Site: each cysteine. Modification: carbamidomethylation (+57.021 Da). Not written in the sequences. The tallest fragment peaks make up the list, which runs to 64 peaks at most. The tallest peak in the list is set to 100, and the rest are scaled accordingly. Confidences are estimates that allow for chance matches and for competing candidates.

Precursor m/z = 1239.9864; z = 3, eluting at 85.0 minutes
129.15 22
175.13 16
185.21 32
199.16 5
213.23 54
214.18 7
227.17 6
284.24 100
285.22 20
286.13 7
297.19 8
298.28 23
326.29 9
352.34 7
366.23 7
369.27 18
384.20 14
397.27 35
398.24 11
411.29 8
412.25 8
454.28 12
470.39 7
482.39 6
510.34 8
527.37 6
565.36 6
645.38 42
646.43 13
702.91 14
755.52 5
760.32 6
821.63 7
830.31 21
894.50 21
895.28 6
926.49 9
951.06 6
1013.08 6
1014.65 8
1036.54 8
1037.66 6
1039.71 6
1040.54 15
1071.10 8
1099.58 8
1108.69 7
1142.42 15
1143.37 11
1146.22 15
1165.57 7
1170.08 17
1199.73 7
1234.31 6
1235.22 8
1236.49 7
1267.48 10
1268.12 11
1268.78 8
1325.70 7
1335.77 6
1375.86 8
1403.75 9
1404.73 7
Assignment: VLALLGDSVTTDHISPAGAIKPGTPAAQYLDANGVER - 90%
Formula: C163H265N45O54
Calculated monoisotopic mass: 3716.9374 Da
Mass error: +0.0 ppm
Explained intensity: 49%
Backbone bonds with an ion: 12 of 36
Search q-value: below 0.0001
Protein match: Aconitate hydratase A (acnA, A0QX20)
Taxon: Mycolicibacterium smegmatis
Order not shown by the fragments: V1-L2, G6-D12, H13-I14, S15-A17, G18-T24, P25-Q28, Y29-L30, A32-E36
Interpreted peaks:
b3: 284.24
b2: 213.23
y6: 645.38
b4: 397.27
a2: 185.21
a4: 369.27
y1: 175.13
y23^2+: 1142.42
y6 iso1: 646.43
b4 iso1: 398.24
y25^2+: 1267.48
y13: 1403.75
y20^2+: 1014.65
y9: 1036.54
b5: 510.34
b27-H2O^2+: 1268.78
y13 iso1: 1404.73
y7: 760.32
a5: 482.39
y9 iso1: 1037.66

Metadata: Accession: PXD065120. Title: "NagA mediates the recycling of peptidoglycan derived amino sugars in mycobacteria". Sampled organism(s): Mycolicibacterium smegmatis. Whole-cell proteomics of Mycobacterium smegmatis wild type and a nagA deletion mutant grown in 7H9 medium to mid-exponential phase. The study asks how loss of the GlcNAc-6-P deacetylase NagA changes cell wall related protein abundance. Experimental condition: material: whole cells; medium: Middlebrook 7H9; time: mid-exponential phase (OD600 0.8); genotype: wild type. The proteins were cleaved with trypsin. Mass spectrometer used: Orbitrap Fusion. MS2 resolution: low (0.5 m/z tolerance).